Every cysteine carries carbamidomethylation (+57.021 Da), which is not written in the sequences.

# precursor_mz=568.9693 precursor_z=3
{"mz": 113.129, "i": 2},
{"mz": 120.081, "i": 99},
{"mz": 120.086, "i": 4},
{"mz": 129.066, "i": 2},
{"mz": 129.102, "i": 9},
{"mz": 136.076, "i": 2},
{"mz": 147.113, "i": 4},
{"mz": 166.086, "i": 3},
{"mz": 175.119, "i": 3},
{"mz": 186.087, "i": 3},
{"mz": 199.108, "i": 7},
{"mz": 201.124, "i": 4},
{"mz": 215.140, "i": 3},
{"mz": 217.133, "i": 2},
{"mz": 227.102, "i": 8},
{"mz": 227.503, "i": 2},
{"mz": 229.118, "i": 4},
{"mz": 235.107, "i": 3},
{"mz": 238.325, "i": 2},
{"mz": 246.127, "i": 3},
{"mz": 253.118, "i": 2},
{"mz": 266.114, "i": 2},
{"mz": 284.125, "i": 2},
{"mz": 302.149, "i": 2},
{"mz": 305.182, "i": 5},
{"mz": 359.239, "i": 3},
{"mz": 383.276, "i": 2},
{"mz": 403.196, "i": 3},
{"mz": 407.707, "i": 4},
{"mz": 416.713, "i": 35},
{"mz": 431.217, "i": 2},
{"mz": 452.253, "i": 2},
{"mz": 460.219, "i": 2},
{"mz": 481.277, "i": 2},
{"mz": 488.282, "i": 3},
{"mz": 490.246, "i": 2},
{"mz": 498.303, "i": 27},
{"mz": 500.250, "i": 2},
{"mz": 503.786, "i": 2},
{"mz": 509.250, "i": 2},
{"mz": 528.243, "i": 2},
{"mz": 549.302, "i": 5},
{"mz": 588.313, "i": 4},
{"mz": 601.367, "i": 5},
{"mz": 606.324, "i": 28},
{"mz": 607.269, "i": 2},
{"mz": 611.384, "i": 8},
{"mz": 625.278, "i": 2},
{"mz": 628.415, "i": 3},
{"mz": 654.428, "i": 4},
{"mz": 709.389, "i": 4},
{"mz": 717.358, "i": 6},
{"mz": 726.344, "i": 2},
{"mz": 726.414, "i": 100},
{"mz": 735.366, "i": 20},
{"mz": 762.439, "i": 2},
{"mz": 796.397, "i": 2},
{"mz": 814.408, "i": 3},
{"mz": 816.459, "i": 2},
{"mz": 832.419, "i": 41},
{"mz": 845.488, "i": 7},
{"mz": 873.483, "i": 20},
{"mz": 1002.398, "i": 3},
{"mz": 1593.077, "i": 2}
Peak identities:
m/z 147.113: y(1)
m/z 305.182: y(3)
m/z 452.253: y(4)
m/z 549.302: y(5)
m/z 606.324: y(6)
m/z 735.366: y(7)
m/z 832.419: y(8)
m/z 416.713: y(8)^2
m/z 490.246: y(9)^2
m/z 383.276: b(3)
m/z 498.303: b(4)
m/z 611.384: b(5)
m/z 726.414: b(6)
m/z 873.483: b(7)
m/z 129.102: y(1)-H2O
m/z 588.313: y(6)-H2O
m/z 717.358: y(7)-H2O
m/z 814.408: y(8)-H2O
m/z 407.707: y(8)-H2O^2
m/z 481.277: b(4)-NH3
m/z 709.389: b(6)-NH3
m/z 845.488: a(7)
m/z 199.108: int PE-CO
m/z 201.124: int LD-CO
m/z 227.102: int PE
m/z 229.118: int LD
m/z 266.114: int PEG-H2O
m/z 284.125: int PEG
m/z 302.149: int GPF
m/z 403.196: int PFGT
m/z 528.243: int PEGPF
m/z 120.081: Imm-F
Possible identities:
  RLLDIDFPEGPFGTK 99%
Elemental formula: C79H121N19O23 | Calculated mass: 1703.8883 Da | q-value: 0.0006 | Neutral mass: 1703.886 Da

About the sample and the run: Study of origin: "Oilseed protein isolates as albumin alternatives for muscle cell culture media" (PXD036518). Experimental condition: organism: Brassica napus; material: rapeseed protein isolate; extract: alkaline extraction, acid precipitation, soluble at pH 7.2, ultrafiltration 3 kDa. Proteolysis was carried out with trypsin. Instrument used: Orbitrap Exploris 480. Fragmentation used: HCD.